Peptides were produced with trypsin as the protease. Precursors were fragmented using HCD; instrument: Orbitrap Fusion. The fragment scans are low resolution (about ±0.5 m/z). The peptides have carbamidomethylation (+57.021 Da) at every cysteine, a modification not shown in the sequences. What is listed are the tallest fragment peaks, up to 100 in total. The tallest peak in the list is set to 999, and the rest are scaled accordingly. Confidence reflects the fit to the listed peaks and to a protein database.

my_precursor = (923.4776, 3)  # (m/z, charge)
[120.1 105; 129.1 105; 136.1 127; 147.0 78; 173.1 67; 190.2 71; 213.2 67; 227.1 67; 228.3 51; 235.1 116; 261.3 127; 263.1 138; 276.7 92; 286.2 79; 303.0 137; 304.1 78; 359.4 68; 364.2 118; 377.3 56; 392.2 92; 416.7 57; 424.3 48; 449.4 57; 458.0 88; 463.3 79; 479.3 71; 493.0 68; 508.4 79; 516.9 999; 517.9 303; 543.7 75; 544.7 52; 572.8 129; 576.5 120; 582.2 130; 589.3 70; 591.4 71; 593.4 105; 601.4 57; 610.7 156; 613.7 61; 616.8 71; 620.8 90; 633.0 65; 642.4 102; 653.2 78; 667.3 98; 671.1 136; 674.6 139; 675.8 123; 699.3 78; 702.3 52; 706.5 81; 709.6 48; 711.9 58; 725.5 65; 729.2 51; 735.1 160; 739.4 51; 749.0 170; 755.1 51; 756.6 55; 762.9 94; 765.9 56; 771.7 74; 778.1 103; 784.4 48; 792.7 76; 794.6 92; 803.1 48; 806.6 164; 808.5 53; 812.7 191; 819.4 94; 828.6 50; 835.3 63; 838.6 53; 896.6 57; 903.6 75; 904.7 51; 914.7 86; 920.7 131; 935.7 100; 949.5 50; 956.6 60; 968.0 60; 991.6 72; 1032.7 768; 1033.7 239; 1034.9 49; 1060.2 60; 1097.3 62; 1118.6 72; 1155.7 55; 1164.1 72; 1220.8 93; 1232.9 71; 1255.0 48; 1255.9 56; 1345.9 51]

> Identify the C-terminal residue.
Lysine, K.

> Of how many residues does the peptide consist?
25 residues long.

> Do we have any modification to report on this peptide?
No.

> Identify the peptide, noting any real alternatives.
#1 VYEAIVRGDDTFEAGIPESFNVLVK, confident

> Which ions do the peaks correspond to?
359.4	y3+
806.6	y7+
935.7	y8+
1032.7	y9+
516.9	y9++
1097.3	y20++
263.1	b2+
392.2	b3+
463.3	b4+
576.5	b5+
1118.6	b10+
610.7	b11++
812.7	b15++
364.2	a3+
120.1	imm. F
136.1	imm. Y
1033.7	y9+ isotope

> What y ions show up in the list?
y3, y7, y8, y9 and y20.

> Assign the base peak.
m/z 516.9 is due to y9++, that is, the last 9 residues (PESFNVLVK), charge 2+.